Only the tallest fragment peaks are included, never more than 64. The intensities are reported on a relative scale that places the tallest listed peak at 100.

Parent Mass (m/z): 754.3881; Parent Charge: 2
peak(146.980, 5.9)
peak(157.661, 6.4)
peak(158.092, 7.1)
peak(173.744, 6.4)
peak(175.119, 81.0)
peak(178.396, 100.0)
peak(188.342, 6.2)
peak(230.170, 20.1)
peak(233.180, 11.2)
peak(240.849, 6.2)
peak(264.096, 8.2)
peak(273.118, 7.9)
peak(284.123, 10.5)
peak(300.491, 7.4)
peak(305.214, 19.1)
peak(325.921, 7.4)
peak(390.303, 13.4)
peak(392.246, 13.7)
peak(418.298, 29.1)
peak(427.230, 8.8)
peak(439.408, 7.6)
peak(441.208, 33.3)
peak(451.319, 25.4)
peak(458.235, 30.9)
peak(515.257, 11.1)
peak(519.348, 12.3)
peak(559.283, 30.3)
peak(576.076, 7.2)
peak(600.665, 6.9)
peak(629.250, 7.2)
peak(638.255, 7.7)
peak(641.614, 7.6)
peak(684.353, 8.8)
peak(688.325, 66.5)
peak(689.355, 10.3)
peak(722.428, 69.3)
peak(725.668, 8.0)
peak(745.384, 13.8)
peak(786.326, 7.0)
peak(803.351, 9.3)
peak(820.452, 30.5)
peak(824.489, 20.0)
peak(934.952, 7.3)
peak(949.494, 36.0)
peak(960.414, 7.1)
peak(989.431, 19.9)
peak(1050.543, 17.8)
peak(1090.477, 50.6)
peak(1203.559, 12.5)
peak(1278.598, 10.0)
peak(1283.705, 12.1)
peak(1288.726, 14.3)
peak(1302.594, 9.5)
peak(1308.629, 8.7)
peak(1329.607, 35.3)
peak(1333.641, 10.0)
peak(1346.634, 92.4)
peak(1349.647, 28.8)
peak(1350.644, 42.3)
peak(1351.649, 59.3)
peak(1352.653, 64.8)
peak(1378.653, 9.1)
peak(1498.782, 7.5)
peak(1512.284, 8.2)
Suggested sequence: [TMTpro]-LTWDETPADR
Conf.: almost certain
Modifications: a TMTpro tag on the N-terminus
Error: -1.5 ppm
Matched intensity: 38%
Protein match: Pre-rRNA-processing protein ESF1 (ESF1, Q06344)
Taxon: Saccharomyces cerevisiae
Observed mass: 1506.762 Da
Order not fixed by the main ion series: P7-D9
Assigned peaks: {"175.119": "y(1)", "688.325": "y(6)", "1090.477": "y(9)", "949.494": "b(5)", "441.208": "y(4)-NH3", "458.235": "y(4)", "820.452": "b(4)", "559.283": "y(5)", "418.298": "b(1)", "989.431": "y(8)", "305.214": "tag ion", "1050.543": "b(6)", "745.384": "precursor-H2O^2+", "390.303": "a(1)", "519.348": "b(2)", "284.123": "internal PAD", "803.351": "y(7)", "273.118": "y(2)-NH3", "158.092": "y(1)-NH3", "786.326": "y(7)-NH3"}

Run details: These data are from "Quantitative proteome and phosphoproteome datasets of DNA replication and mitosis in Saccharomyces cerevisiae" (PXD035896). The sample was prepared from Saccharomyces cerevisiae. The study profiles proteome and phosphoproteome changes during S-phase progression and mitotic arrest in budding yeast. Triplicate cultures were synchronized in G1 with alpha factor and released into fresh medium (harvested at 30 and 40 min, early and late S-phase) or into nocodazole (harvested at 90 min, mitotic arrest). Samples were multiplexed with TMT isobaric tags. Recorded for this sample: strain: W303; material: cells; genotype: wild type; medium: YEPD (yeast extract, peptone, glucose); method: TMT isobaric labelling. Protein cleavage by trypsin. The data were collected using HCD fragmentation.